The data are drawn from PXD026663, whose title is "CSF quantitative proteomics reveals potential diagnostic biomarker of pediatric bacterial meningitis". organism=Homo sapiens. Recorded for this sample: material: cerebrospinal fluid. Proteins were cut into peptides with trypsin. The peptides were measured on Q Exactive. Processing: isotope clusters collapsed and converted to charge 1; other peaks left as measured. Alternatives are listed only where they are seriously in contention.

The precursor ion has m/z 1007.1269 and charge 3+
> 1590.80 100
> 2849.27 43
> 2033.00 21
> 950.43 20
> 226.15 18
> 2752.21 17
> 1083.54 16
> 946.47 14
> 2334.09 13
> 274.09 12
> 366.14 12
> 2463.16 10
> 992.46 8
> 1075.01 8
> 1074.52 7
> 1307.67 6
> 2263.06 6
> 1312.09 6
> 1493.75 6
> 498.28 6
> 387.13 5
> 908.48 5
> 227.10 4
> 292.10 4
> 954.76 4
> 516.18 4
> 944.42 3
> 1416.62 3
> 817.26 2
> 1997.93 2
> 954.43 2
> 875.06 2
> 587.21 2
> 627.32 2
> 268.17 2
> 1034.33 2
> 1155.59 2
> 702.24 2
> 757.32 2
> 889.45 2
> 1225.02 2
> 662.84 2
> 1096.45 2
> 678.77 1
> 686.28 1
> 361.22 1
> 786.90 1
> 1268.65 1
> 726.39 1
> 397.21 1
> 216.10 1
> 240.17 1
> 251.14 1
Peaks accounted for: 361.22 [y3], 498.28 [y4], 627.32 [y5], 726.39 [y6], 889.45 [y7], 946.47 [y8], 1083.54 [y9], 1493.75 [y13], 1590.80 [y14], 908.48 [y16^2+], 2033.00 [y18], 1074.52 [y19^2+], 2263.06 [y20], 2334.09 [y21], 2463.16 [y22], 1312.09 [y23^2+], 875.06 [y23^3+], 2752.21 [y24], 2849.27 [y25], 950.43 [y25^3+], 268.17 [b2], 397.21 [b3], 686.28 [b5], 757.32 [b6], 786.90 [y14-18^2+], 1416.62 [y25-17^2+], 240.17 [a2], 226.15 [internal PK], 227.10 [internal PE], 387.13 [internal PEC[Carbamidomethyl]], 516.18 [internal PEC[Carbamidomethyl]E], 587.21 [internal PEC[Carbamidomethyl]EA], 702.24 [internal PEC[Carbamidomethyl]EAD]
Likeliest peptide: [Carbamidomethyl]-LPEC[Carbamidomethyl]EADDGC[Carbamidomethyl]PKPPEIAHGYVEHSVR
Match probability: 85%
Elemental formula: C128H195N37O44S2 | Precursor error: -0.4 ppm | Cleavages seen: 18 of 25 | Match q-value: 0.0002 | Order not shown by the fragments: G9-C10, P11-K12, P14-A17, S24-R26